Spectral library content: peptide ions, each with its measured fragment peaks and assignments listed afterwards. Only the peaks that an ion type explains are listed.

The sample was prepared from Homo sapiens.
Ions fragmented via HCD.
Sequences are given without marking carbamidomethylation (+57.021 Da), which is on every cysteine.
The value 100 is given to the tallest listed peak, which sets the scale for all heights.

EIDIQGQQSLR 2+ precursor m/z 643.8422
1) 175.120: 14.5 (y1)
2) 201.124: 21.8 (internal-SL)
3) 215.140: 47.3 (a2)
4) 225.125: 23.6 (b2-H2O)
5) 229.119: 9.1 (internal-ID)
6) 242.151: 2.7 (internal-IQ)
7) 243.135: 9.8 (b2)
8) 288.203: 4.5 (y2)
9) 340.152: 33.9 (b3-H2O)
10) 357.179: 2.2 (internal-DIQ)
11) 358.163: 27.0 (b3)
12) 375.237: 13.7 (y3)
13) 399.716: 9.6 (y7-H2O++)
14) 453.239: 4.4 (b4-H2O)
15) 503.297: 12.2 (y4)
16) 631.354: 8.2 (y5)
17) 688.378: 100.0 (y6)
18) 799.409: 21.4 (y7-NH3)
19) 816.436: 93.8 (y7)
20) 929.517: 21.3 (y8)
21) 1027.515: 3.7 (y9-NH3)
22) 1044.549: 48.4 (y9)
Assignment confidence: 0.99

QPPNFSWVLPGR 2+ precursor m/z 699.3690
1) 101.071: 8.2 (a1)
2) 120.081: 39.4 (immonium F)
3) 159.091: 5.6 (immonium W)
4) 175.119: 23.2 (y1)
5) 183.148: 5.1 (internal-LP-CO)
6) 184.108: 26.4 (internal-PN-CO)
7) 198.122: 6.3 (a2)
8) 208.108: 100.0 (b2-H2O)
9) 209.092: 20.5 (b2-NH3)
10) 211.144: 15.3 (internal-LP)
11) 212.104: 42.5 (internal-PN)
12) 312.166: 20.1 (y3-NH3)
13) 329.193: 77.5 (y3)
14) 359.172: 7.8 (internal-PNF)
15) 420.188: 6.1 (b4-NH3)
16) 442.279: 28.4 (y4)
17) 481.268: 5.0 (y8++)
18) 541.346: 16.8 (y5)
19) 567.251: 31.5 (b5-NH3)
20) 690.372: 5.4 (parent-H2O++)
21) 690.862: 6.7 (parent-NH3++)
22) 727.424: 18.6 (y6)
23) 814.461: 40.8 (y7)
24) 961.526: 9.0 (y8)
25) 1075.560: 6.7 (y9)
26) 1172.625: 67.3 (y10)
Assignment confidence: 0.99

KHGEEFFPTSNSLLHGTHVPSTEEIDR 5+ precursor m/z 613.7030
1) 110.072: 9.6 (immonium H)
2) 120.081: 79.4 (immonium F)
3) 171.114: 8.1 (internal-PT-CO)
4) 175.120: 19.1 (y1)
5) 185.092: 6.0 (internal-PS)
6) 187.072: 6.3 (internal-GE)
7) 199.109: 9.6 (internal-PT)
8) 266.162: 6.1 (b2)
9) 290.147: 4.9 (y2)
10) 364.673: 8.6 (b6++)
11) 403.233: 10.1 (y3)
12) 429.203: 10.9 (b7-H2O++)
13) 438.207: 51.9 (b7++)
14) 452.225: 4.5 (b4)
15) 473.730: 60.8 (y8++)
16) 523.264: 6.0 (y9++)
17) 532.272: 17.1 (y4)
18) 581.270: 13.0 (b5)
19) 661.315: 7.5 (y5)
20) 710.330: 10.7 (b6-H2O)
21) 728.340: 53.9 (b6)
22) 730.701: 46.1 (y20+++)
23) 739.355: 5.0 (y13++)
24) 762.364: 14.1 (y6)
25) 849.398: 14.2 (y7)
26) 875.409: 49.7 (b7)
27) 946.451: 100.0 (y8)
28) 996.498: 5.9 (y18++)
Assignment confidence: 0.99